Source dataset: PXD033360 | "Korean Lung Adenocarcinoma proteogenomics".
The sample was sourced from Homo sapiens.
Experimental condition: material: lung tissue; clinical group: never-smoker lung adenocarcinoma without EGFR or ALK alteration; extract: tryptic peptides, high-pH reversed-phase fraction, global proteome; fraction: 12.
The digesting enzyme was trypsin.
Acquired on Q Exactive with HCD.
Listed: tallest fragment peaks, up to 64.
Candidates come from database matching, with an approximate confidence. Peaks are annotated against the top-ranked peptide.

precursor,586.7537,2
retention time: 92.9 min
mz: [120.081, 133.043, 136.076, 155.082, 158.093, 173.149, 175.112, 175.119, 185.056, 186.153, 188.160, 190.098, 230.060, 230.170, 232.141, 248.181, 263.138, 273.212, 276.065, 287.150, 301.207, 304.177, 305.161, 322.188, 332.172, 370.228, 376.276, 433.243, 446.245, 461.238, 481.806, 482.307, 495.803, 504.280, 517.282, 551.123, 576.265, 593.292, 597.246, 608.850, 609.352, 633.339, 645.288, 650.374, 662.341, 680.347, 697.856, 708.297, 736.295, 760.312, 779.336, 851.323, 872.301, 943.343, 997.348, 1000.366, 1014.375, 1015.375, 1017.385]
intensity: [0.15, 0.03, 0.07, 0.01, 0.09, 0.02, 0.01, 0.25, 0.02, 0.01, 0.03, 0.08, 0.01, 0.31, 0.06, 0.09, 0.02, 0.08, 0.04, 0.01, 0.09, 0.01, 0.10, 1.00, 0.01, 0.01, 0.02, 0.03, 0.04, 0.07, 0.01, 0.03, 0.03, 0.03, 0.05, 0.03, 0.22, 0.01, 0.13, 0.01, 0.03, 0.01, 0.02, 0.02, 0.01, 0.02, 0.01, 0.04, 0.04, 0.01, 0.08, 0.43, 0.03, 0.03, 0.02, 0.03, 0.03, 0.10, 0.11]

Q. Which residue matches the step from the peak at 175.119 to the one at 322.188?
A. Delta = 147.069; match: phenylalanine (F) (residue mass 147.068).

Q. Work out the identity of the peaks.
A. 120.081: F immonium, 133.043: C(cam) immonium, 158.093: y1-NH3, 175.119: y1, 230.170: intact tag, 273.212: a1, 276.065: internal-C(+57.02)D, 301.207: b1, 304.177: y2-H2O, 305.161: y2-NH3, 322.188: y2, 433.243: a2, 461.238: b2, 551.123: internal-C(+57.02)DC(+57.02)D, 576.265: b3, 597.246: y4, 708.297: a4, 736.295: b4, 851.323: b5, 872.301: y6

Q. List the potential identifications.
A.
1. (+229.16)-AC(+57.02)DC(+57.02)DFR 0.99

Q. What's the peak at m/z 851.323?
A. m/z 851.323 corresponds to b5, i.e. the first 5 residues (ACDCD), charge 1+.

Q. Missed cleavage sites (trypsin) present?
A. Missed cleavages: none.

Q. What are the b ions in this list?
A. b1, b2, b3, b4 and b5.